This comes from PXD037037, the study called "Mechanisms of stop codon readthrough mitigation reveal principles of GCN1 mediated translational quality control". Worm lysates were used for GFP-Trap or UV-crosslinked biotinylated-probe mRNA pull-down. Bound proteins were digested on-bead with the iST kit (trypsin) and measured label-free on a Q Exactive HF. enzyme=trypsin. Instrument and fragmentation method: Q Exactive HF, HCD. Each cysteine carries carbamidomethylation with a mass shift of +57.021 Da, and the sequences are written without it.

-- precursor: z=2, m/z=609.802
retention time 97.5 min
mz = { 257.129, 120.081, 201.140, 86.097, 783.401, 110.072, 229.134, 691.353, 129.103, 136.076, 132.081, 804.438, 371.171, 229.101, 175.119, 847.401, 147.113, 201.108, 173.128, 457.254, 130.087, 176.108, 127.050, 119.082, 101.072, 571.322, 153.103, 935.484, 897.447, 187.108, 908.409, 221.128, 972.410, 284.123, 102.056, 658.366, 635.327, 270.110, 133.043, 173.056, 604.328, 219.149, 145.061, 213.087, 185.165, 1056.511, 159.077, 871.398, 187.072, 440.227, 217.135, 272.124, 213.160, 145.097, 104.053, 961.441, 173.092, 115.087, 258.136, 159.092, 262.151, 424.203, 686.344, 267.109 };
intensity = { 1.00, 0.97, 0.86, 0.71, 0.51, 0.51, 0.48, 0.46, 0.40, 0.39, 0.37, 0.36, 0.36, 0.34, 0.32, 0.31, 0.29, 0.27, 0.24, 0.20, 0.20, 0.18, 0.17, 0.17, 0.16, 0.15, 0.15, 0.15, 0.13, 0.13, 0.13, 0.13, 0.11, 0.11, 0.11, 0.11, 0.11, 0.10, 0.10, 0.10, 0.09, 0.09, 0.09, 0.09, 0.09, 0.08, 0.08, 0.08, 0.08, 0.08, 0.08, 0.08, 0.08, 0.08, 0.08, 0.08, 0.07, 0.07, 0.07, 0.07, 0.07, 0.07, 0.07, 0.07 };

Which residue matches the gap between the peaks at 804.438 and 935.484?
Difference 131.046, in line with methionine (M) (residue mass 131.040).

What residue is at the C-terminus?
R (arginine).

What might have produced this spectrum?
ADPMISFPGQR
ID confidence: very high

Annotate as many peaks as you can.
175.119 y1+, 457.254 y4+, 604.328 y5+, 691.353 y6+, 804.438 y7+, 935.484 y8+, 187.072 b2+, 284.123 b3+, 440.227 y4-NH3+, 159.077 a2+, 86.097 imm. L/I, 101.072 imm. Q, 104.053 imm. M, 120.081 imm. F

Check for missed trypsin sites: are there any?
None present.

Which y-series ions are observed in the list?
y1, y4, y5, y6, y7 and y8.